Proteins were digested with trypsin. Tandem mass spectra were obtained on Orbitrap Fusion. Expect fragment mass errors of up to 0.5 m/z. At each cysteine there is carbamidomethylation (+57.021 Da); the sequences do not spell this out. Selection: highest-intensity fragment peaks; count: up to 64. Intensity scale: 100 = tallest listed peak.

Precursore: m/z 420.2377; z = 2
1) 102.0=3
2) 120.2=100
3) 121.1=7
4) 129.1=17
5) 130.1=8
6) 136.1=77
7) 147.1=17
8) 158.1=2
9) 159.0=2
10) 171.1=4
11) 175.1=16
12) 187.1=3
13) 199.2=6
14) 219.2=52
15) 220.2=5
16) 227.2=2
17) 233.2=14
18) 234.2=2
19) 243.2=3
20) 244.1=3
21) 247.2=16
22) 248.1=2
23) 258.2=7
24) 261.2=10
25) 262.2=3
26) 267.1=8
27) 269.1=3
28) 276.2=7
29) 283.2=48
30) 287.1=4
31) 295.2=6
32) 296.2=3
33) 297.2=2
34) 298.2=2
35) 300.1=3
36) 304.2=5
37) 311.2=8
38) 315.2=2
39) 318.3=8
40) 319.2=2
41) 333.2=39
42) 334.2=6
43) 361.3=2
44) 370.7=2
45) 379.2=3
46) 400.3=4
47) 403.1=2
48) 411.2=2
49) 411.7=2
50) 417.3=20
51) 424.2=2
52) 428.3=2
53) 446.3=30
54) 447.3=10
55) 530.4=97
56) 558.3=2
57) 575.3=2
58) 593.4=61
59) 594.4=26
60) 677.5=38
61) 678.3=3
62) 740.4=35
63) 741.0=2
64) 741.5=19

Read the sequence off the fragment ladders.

Precursor neutral mass is 838.461 Da (m/z 420.2377, charge state 2+).

y ions, from the C-terminus, starting at water plus a proton (19.018):
y1 147.1: +128.1 = K/Q
y2 276.2: +129.1 = E
y3 333.2: +57.0 = G
y4 446.3: +113.1 = L/I
y5 593.4: +147.1 = F
y6 740.4: +147.0 = F
Intact peptide (MH+) less the final y ion: 99.1 = V

The matched peptide is VFFLGEK, calculated mass 838.459 Da. The ladders do not distinguish L from I or K from Q.

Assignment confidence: 0.99
Labelled peaks: 120.2 [immonium F], 593.4 [y5+], 219.2 [a2+], 333.2 [y3+], 740.4 [y6+], 446.3 [y4+], 594.4 [y5+ isotope], 147.1 [y1+], 129.1 [y1-H2O+], 247.2 [b2+], 447.3 [y4+ isotope], 258.2 [y2-H2O+], 276.2 [y2+], 428.3 [y4-H2O+], 575.3 [y5-H2O+], 370.7 [y6++], 315.2 [y3-H2O+]